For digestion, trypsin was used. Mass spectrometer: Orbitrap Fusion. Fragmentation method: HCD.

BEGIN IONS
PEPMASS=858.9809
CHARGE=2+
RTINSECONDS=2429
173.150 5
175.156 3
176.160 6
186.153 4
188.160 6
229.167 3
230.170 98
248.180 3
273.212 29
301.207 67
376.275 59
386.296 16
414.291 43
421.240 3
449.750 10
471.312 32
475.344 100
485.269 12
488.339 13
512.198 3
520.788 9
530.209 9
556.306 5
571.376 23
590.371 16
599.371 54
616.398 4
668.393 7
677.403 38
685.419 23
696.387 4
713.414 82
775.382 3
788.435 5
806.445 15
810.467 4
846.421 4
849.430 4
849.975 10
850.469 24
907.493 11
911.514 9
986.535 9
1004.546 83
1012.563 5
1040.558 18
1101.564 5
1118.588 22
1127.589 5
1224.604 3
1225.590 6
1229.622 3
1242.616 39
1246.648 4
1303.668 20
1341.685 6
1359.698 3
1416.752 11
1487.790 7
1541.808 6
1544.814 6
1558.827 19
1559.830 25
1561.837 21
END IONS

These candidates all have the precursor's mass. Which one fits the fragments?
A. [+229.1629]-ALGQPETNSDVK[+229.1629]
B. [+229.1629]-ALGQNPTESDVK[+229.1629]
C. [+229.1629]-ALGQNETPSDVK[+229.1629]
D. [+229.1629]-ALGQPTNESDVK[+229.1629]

Best fit: B
Matching b and y ions: 16 for A, 22 for B, 18 for C and 18 for D.

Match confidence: very high, 99%
Peak assignments: 475.34 (y2), 230.17 (whole tag), 1004.55 (y7), 713.41 (b5), 301.21 (b1), 376.28 (y1), 599.37 (b4), 414.29 (b2), 1242.62 (b10), 677.40 (y4), 471.31 (b3), 273.21 (a1), 850.47 (p-NH3^2), 685.42 (a5), 571.38 (a4), 1118.59 (y8), 1303.67 (y10), 1040.56 (b8), 386.30 (a2), 590.37 (y3), 806.45 (y5), 1416.75 (y11), 907.49 (y6), 849.98 (p-H2O^2), 986.54 (y7-H2O), 530.21 (internal-PTESD), 911.51 (b7), 1341.69 (b11), 1225.59 (b10-NH3), 788.44 (y5-H2O), 1012.56 (a8), 1127.59 (b9), 1101.56 (y8-NH3), 696.39 (b5-NH3), 810.47 (b6), 1246.65 (y9), 1224.60 (b10-H2O), 1229.62 (y9-NH3)